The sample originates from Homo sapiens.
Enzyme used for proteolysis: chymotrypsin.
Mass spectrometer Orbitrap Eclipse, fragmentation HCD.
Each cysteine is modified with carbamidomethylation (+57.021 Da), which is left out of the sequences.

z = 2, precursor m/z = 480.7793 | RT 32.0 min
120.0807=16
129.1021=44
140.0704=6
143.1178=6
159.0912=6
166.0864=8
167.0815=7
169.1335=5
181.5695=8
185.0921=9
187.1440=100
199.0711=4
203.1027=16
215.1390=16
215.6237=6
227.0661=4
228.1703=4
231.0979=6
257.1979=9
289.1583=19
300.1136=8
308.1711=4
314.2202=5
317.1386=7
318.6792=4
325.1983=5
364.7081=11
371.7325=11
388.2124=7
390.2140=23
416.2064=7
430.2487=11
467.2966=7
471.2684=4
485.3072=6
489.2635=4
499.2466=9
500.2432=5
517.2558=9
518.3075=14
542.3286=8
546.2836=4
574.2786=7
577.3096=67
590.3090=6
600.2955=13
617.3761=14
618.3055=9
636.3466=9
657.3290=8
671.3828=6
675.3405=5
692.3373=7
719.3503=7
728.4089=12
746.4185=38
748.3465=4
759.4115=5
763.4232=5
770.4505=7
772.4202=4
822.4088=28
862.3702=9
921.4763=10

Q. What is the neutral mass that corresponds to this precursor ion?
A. Computed: 959.544 Da. Method: (m/z − 1.00728) × 2.

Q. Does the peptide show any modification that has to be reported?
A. The answer is no.

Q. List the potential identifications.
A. TIEVKKGW
Confidence: 99%
Other possibilities: none found

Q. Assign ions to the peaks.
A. 390.21 = y3, 518.31 = y4, 617.38 = y5, 746.42 = y6, 215.14 = b2, 728.41 = y6-H2O, 364.71 = y6-H2O++, 187.14 = a2, 314.22 = int KKG, 485.31 = int EVKK, 159.09 = W immonium

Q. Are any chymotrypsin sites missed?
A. It has none.

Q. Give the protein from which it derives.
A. DnaJ homolog subfamily B member 1 (DNAJB1, P25685), residues 205 to 212.

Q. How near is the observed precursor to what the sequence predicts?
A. The error is 0.0 ppm, given a calculated m/z of 480.7793.

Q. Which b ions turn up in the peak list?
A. b2.